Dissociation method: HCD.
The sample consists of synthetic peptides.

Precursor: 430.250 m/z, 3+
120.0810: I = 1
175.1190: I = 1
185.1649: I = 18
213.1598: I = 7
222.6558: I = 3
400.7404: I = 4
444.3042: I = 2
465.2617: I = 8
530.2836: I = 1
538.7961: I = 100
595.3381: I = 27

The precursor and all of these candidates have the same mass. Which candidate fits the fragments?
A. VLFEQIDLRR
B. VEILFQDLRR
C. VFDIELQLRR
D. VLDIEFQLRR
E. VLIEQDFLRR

A

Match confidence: high, 99%
Ion assignments: 120.0810 (immonium F) | 175.1190 (y1+) | 185.1649 (a2+) | 213.1598 (b2+) | 222.6558 (y3++) | 400.7404 (y6++) | 444.3042 (y3+) | 465.2617 (y7++) | 530.2836 (y8-NH3++) | 538.7961 (y8++) | 595.3381 (y9++)